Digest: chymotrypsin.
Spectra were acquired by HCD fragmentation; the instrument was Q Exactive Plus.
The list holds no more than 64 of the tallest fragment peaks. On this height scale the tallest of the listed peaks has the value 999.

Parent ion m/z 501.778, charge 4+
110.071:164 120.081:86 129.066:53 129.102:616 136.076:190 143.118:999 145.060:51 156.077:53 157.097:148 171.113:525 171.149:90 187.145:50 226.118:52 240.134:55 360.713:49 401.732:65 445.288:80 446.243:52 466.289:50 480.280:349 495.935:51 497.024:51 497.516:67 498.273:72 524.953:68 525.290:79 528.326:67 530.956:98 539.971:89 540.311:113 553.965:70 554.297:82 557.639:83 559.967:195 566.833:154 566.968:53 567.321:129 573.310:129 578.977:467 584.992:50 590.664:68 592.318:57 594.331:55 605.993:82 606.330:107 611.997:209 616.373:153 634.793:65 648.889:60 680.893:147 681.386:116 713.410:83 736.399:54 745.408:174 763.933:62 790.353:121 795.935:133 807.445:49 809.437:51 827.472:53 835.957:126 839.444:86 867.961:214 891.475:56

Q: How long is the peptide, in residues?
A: The peptide is 19 residues long.

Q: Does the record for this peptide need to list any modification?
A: Yes. Modification entry: oxidation on M15.

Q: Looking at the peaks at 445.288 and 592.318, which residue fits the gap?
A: Gap: 147.030 | Match: methionine (M) with oxidation | Residue mass: 147.035

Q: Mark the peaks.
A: a2 at 143.118; int. VG-28 at 129.102; b2 at 171.113; y16^3 at 578.977; y16^2 at 867.961; y17^3 at 611.997; y15^3 at 559.967; y13^2 at 745.408; y10^2 at 566.833; y11^2 at 616.373; int. VG at 157.097; y12^2 at 680.893; y14^2 at 795.935; y16-64^2 at 835.957; y14^3 at 530.956; y15^2 at 839.444; y13-64^2 at 713.410; y4 at 445.288; prec-17^4 at 497.516; y5-64 at 528.326; y14-64^2 at 763.933; y12-64^2 at 648.889; y5 at 592.318; y8 at 891.475; y13-18^2 at 736.399; y8^2 at 446.243; int. GS at 145.060; y6^2 at 360.713; y15-64^2 at 807.445

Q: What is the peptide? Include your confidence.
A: AVVGSTEEVKIGNKM(ox)AKAR (confident)

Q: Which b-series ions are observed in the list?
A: b2.

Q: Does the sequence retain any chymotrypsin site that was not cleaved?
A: No missed cleavages.

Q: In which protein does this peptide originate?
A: Septin-11 (SEPTIN11, Q9NVA2), residues 235 to 253.